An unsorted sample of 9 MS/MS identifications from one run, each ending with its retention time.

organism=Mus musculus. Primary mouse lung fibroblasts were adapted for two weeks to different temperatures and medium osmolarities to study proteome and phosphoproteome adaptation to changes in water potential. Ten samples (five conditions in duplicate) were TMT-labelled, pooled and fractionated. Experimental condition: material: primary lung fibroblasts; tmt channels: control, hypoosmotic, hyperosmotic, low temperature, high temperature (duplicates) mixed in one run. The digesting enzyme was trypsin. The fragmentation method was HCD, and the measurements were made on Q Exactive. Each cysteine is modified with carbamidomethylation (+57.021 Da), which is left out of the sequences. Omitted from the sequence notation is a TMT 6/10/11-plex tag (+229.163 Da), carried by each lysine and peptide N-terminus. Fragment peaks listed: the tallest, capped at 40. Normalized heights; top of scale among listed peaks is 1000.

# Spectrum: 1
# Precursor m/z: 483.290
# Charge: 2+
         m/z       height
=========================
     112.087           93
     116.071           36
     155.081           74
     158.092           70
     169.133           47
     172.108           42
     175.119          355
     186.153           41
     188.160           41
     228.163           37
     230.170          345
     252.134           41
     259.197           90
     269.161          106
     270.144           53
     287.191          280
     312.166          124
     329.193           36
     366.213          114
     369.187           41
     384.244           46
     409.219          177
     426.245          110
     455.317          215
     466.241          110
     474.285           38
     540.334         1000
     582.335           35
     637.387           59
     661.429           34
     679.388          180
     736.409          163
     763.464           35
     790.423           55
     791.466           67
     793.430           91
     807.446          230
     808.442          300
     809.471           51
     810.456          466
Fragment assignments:
  175.119 y(1)
  329.193 y(3)
  426.245 y(4)
  582.335 y(6)
  679.388 y(7)
  287.191 b(1)
  384.244 b(2)
  540.334 b(4)
  637.387 b(5)
  791.466 b(7)
  158.092 y(1)-NH3
  312.166 y(3)-NH3
  409.219 y(4)-NH3
  466.241 y(5)-NH3
  259.197 a(1)
  455.317 a(3)
  763.464 a(7)
  474.285 precursor-H2O++
  155.081 int. GP
  252.134 int. GPP
  112.087 immonium R-NH3
  230.170 intact tag
Peptide call: GPVGPPGR
Assignment confidence: fairly confident, 95%
RT: 42.1 min

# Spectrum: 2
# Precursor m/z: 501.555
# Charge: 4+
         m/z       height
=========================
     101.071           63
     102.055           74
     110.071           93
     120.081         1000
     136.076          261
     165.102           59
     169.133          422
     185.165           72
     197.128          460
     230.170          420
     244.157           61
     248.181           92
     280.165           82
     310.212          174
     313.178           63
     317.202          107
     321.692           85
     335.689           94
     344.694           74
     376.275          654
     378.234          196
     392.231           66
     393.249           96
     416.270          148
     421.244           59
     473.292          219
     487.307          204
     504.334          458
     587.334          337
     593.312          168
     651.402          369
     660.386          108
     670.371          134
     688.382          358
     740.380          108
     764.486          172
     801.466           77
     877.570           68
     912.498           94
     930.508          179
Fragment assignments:
  376.275 y(1)
  504.334 y(2)
  651.402 y(3)
  764.486 y(4)
  877.570 y(5)
  317.202 b(1)
  416.270 b(2)
  473.292 b(3)
  587.334 b(4)
  688.382 b(5)
  801.466 b(6)
  930.508 b(7)
  487.307 y(2)-NH3
  244.157 y(2)-NH3++
  670.371 b(5)-H2O
  912.498 b(7)-H2O
  660.386 a(5)
  169.133 int. PV-CO
  197.128 int. PV
  310.212 int. PVI
  101.071 immonium Q
  102.055 immonium E
  120.081 immonium F
  230.170 intact tag
Peptide call: SVGNTIEPVILFQK
Assignment confidence: confident, 99%
RT: 141.2 min

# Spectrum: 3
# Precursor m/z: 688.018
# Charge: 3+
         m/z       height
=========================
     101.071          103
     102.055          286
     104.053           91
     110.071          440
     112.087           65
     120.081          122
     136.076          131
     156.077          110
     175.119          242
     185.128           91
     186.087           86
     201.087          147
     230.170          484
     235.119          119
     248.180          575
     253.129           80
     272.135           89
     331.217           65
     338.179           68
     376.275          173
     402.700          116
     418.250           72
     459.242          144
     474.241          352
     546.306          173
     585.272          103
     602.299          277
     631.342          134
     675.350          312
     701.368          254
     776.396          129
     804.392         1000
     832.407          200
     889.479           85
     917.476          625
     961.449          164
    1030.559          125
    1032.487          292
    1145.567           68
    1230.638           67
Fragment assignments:
  175.119 y(1)
  474.241 y(4)
  602.299 y(5)
  701.368 y(6)
  832.407 y(7)
  961.449 y(8)
  1032.487 y(9)
  1145.567 y(10)
  331.217 b(1)
  418.250 b(2)
  546.306 b(3)
  675.350 b(4)
  804.392 b(5)
  917.476 b(6)
  1030.559 b(7)
  1230.638 b(9)
  272.135 y(2)-NH3
  585.272 y(5)-NH3
  776.396 a(5)
  889.479 a(6)
  185.128 int. LA
  186.087 int. QG
  201.087 int. AE
  101.071 immonium Q
  102.055 immonium E
  104.053 immonium M
  112.087 immonium R-NH3
  230.170 intact tag
Peptide call: TSQEELLAEMVQGQNR
Assignment confidence: confident, 99%
RT: 119.7 min

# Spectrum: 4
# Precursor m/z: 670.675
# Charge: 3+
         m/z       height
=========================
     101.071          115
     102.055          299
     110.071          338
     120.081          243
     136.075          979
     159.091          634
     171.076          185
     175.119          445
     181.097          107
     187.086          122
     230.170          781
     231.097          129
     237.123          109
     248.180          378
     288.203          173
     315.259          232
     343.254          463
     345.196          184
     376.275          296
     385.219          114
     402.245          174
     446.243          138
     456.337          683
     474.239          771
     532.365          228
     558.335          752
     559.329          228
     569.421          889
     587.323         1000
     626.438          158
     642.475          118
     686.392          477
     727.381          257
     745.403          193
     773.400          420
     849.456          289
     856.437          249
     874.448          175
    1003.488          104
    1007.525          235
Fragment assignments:
  175.119 y(1)
  288.203 y(2)
  402.245 y(3)
  558.335 y(5)
  686.392 y(6)
  849.456 y(7)
  1007.525 y(9)
  345.196 b(1)
  474.239 b(2)
  587.323 b(3)
  773.400 b(4)
  874.448 b(5)
  1003.488 b(6)
  385.219 y(3)-NH3
  856.437 b(5)-H2O
  446.243 a(2)
  559.329 a(3)
  745.403 a(4)
  231.097 int. TE
  101.071 immonium Q
  102.055 immonium E
  136.075 immonium Y
  159.091 immonium W
  230.170 intact tag
Peptide call: DELWTEGTYQGVNLR
Assignment confidence: confident, 99%
RT: 116.3 min

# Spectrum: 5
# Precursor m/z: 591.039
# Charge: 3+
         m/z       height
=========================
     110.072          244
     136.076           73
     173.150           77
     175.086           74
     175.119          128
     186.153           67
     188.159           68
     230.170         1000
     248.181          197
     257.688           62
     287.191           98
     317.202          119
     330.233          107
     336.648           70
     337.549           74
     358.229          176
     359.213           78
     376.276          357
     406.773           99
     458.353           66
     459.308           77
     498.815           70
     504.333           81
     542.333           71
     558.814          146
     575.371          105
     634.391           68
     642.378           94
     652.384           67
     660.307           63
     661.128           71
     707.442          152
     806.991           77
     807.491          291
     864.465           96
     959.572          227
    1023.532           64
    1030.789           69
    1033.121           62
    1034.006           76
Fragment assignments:
  376.276 y(1)
  504.333 y(2)
  575.371 y(3)
  959.572 y(7)
  707.442 y(9)++
  287.191 b(1)
  358.229 b(2)
  406.773 b(4)++
  498.815 b(6)++
  542.333 b(7)++
  634.391 b(9)++
  330.233 a(2)
  230.170 intact tag
Peptide call: GAPKPSSLAQK
Assignment confidence: confident, 99%
RT: 68.6 min

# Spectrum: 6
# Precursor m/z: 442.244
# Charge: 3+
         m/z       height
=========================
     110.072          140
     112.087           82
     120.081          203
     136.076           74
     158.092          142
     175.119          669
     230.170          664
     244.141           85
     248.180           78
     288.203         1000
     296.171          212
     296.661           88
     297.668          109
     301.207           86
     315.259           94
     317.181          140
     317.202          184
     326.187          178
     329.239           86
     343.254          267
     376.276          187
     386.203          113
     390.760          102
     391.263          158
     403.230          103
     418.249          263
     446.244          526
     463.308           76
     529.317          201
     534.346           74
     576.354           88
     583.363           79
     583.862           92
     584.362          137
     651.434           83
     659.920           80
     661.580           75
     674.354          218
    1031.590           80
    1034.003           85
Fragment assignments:
  376.276 y(1)
  326.187 y(3)++
  317.202 b(1)
  446.244 b(2)
  674.354 b(4)
  418.249 a(2)
  230.170 intact tag
Peptide call: SELDQM(ox)K
Assignment confidence: fairly confident, 95%
RT: 124.0 min

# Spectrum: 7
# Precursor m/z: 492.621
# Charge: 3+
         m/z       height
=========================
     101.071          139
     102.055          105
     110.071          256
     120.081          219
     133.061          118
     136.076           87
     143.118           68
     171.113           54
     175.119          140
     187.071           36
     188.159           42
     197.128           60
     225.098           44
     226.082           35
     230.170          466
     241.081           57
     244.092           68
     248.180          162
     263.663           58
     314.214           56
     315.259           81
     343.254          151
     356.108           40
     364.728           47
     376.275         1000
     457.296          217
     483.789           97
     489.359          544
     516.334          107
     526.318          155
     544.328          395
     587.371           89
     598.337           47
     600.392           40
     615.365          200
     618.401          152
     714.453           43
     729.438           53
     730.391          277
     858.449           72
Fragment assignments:
  376.275 y(1)
  489.359 y(2)
  618.401 y(3)
  343.254 b(1)
  457.296 b(2)
  544.328 b(3)
  615.365 b(4)
  730.391 b(5)
  858.449 b(6)
  600.392 y(3)-H2O
  729.438 y(4)-NH3
  364.728 y(4)-H2O++
  526.318 b(3)-H2O
  598.337 b(4)-NH3
  315.259 a(1)
  516.334 a(3)
  587.371 a(4)
  187.071 int. AD
  244.092 int. DQ
  101.071 immonium Q
  102.055 immonium E
  230.170 intact tag
Peptide call: INSADQEIK
Assignment confidence: confident, 99%
RT: 71.3 min

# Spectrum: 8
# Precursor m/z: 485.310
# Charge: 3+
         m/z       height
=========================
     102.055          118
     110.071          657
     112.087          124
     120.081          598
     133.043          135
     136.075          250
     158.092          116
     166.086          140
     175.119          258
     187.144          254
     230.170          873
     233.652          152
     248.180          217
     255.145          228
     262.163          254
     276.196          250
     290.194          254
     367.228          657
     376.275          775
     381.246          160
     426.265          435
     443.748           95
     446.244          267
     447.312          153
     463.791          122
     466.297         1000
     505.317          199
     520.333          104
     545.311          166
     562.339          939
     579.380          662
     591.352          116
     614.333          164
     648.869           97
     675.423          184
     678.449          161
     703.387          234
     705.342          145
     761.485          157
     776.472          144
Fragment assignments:
  376.275 y(1)
  505.317 y(2)
  562.339 y(3)
  675.423 y(4)
  776.472 y(5)
  367.228 b(1)
  466.297 b(2)
  233.652 b(2)++
  579.380 b(3)
  290.194 b(3)++
  678.449 b(4)
  545.311 y(3)-NH3
  761.485 b(5)-H2O
  381.246 b(5)-H2O++
  102.055 immonium E
  110.071 immonium H
  230.170 intact tag
Peptide call: HVLVTLGEK
Assignment confidence: confident, 99%
RT: 100.6 min

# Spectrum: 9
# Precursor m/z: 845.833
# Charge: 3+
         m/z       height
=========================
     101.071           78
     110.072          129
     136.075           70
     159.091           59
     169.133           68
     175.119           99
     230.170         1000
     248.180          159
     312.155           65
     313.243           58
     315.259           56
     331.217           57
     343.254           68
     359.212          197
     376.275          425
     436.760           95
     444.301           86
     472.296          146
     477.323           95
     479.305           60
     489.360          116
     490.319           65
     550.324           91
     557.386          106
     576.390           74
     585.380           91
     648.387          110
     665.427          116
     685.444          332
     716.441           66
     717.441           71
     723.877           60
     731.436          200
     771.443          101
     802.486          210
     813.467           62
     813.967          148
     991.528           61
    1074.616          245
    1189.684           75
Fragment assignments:
  376.275 y(1)
  489.360 y(2)
  1074.616 y(7)
  716.441 y(8)++
  359.212 b(1)
  472.296 b(2)
  585.380 b(3)
  771.443 b(5)
  991.528 b(7)
  731.436 b(9)++
  331.217 a(1)
  444.301 a(2)
  557.386 a(3)
  101.071 immonium Q
  136.075 immonium Y
  230.170 intact tag
Peptide call: ELLGEYGLKPQCTVIK
Assignment confidence: confident, 99%
RT: 131.0 min